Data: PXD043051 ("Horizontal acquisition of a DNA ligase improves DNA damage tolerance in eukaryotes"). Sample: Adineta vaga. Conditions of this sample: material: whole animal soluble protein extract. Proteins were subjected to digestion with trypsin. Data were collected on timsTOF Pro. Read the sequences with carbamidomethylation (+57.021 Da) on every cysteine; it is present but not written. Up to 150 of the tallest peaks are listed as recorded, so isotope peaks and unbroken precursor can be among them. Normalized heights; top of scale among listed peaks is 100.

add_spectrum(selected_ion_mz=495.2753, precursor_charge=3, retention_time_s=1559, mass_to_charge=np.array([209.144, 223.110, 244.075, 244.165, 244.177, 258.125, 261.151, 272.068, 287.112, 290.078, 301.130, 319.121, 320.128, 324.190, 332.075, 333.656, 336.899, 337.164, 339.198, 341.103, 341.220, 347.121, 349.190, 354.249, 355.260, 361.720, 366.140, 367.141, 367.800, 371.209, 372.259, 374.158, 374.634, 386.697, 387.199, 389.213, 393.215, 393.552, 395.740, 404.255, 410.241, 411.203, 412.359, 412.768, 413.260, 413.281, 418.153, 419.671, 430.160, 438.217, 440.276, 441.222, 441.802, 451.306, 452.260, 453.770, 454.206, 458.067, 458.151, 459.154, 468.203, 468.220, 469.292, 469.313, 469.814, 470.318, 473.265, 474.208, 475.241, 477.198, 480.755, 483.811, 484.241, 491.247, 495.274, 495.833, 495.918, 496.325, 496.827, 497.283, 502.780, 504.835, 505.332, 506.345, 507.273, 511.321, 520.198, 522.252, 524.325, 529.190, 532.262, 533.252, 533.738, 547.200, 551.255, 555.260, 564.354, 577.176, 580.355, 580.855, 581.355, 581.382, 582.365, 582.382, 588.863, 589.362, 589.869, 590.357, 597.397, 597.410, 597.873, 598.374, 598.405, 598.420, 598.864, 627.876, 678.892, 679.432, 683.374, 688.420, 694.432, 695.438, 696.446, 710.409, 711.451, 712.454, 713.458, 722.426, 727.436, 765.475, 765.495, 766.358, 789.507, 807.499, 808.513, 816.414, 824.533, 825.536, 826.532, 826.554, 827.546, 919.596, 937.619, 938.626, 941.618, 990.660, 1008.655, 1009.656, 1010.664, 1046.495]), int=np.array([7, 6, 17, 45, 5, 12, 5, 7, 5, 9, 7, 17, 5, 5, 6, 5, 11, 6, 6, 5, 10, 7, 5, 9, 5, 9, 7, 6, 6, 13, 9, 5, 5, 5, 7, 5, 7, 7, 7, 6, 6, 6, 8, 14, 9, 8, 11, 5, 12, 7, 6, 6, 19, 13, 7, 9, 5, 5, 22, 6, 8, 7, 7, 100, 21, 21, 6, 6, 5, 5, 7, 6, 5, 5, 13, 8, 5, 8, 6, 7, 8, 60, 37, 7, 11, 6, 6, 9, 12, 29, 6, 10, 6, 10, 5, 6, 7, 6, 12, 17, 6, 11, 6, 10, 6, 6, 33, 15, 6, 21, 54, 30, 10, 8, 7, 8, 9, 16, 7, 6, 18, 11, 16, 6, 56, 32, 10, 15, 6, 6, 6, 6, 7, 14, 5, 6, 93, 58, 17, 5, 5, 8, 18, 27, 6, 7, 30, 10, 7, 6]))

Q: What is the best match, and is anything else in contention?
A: {"ECWAILNKPKPK": "secure, 99%"}

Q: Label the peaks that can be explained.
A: 469.313 -> y4; 824.533 -> y7; 504.835 -> y9(2+); 825.536 -> y7 isotope; 711.451 -> y6; 597.873 -> y10(2+); 244.165 -> y2; 505.332 -> y9(2+) isotope; 712.454 -> y6 isotope; 1008.655 -> y9; 598.374 -> y10(2+) isotope; 529.190 -> b4-H2O; 458.151 -> b3-H2O; 597.410 -> y5; 470.318 -> y4 isotope; 937.619 -> y8; 694.432 -> y6-NH3; 826.532 -> y7 2nd isotope; 807.499 -> y7-NH3; 412.768 -> y7(2+); 371.209 -> internal WAI; 451.306 -> y4-H2O; 495.274 -> parent(3+); 258.125 -> internal WA; 695.438 -> y6-NH3 isotope; 418.153 -> internal CWA; 341.220 -> internal ILN; 547.200 -> b4; 713.458 -> y6 2nd isotope; 1009.656 -> y9 isotope; 372.259 -> y3; 290.078 -> b2; 354.249 -> y3-H2O; 1010.664 -> y9 2nd isotope; 272.068 -> b2-H2O; 452.260 -> y11(3+); 459.154 -> b3-H2O isotope; 589.362 -> y10-NH3(2+); 404.255 -> y7-NH3(2+)